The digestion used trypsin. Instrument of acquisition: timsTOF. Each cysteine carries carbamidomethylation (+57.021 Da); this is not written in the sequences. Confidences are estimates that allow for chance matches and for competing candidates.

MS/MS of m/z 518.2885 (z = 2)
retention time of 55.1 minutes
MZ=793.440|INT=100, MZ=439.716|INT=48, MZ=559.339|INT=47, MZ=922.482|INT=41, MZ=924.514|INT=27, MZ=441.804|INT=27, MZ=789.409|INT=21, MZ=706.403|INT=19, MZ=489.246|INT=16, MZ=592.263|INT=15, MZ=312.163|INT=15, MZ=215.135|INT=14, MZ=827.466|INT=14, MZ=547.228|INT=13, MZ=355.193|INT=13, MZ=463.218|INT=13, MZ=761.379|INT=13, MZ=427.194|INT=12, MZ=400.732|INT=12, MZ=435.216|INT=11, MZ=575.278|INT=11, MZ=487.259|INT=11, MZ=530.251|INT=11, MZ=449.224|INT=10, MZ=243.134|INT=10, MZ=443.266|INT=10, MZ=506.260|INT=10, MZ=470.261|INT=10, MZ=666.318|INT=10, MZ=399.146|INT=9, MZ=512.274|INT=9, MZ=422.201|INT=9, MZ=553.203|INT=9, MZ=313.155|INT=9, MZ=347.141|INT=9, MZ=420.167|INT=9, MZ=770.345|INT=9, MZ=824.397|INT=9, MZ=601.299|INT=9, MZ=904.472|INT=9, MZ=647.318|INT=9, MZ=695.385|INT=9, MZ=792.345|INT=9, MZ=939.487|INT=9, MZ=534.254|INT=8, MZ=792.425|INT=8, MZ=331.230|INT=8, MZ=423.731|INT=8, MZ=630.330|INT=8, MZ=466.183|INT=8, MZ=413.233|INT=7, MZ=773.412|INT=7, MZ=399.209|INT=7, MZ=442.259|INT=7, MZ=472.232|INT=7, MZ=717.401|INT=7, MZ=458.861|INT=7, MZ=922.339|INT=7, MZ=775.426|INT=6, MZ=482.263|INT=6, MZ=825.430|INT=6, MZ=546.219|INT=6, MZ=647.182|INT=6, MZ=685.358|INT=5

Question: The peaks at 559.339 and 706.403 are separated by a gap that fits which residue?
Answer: The residue matching the gap of 147.064 is phenylalanine (F), residue mass 147.068.

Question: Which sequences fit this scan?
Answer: IESFVEALK 0.99

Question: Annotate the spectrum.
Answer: 215.135 = a2, 243.134 = b2, 331.230 = y3, 413.233 = int(VEAL), 442.259 = y4-18, 463.218 = int(ESFV), 559.339 = y5, 706.403 = y6, 775.426 = y7-18, 793.440 = y7, 904.472 = y8-18, 922.482 = y8

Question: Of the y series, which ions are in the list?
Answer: y3, y5, y6, y7 and y8.

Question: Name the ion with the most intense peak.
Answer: m/z 793.440 is y7: the last 7 residues (SFVEALK), charge 1+.

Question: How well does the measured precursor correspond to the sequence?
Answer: Compared with the calculated m/z (518.2897), the error amounts to -2.3 ppm.

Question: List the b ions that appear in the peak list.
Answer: b2.